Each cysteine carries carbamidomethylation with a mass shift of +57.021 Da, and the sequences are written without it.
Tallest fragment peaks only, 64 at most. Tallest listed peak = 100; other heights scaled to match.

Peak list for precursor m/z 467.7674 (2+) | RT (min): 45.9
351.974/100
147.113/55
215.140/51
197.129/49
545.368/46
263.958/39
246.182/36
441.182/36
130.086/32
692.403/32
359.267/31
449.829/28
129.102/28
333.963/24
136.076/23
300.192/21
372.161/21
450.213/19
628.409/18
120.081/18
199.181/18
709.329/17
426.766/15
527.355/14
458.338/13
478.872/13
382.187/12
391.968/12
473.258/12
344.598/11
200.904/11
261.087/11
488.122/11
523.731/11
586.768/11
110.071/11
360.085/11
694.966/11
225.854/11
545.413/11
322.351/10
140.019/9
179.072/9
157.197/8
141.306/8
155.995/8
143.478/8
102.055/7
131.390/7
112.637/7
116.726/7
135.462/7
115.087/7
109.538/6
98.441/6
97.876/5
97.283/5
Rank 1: EIM[+15.9949]SVLVK
Match probability: 99%
Monoisotopic mass: 933.5205 Da | Intensity explained: 38% | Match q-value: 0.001 | Species: Plasmodium berghei | Stretches of unproven order: E1-I2
Fragment matches: a(1)+ = 102.055 | y(1)-H2O+ = 129.102 | y(1)-NH3+ = 130.086 | y(1)+ = 147.113 | a(2)+ = 215.140 | y(2)+ = 246.182 | internal SVL = 300.192 | y(3)+ = 359.267 | b(3)-H2O+ = 372.161 | y(4)+ = 458.338 | y(5)-H2O+ = 527.355 | y(5)+ = 545.368 | y(6)-CH4SO+ = 628.409 | y(6)+ = 692.403

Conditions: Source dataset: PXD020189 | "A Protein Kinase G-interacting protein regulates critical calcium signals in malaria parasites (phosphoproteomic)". The biological material was derived from Plasmodium berghei ANKA. Proteins separated by SDS-PAGE, 180-220 kDa band excised, in-gel trypsin digestion, TiO2 then Fe-NTA phosphopeptide enrichment; nanoLC C18 90 min gradient, Orbitrap Fusion Lumos DDA with HCD. Conditions of this sample: strain: ANKA. Cleaved with trypsin. Source instrument: Orbitrap Fusion Lumos.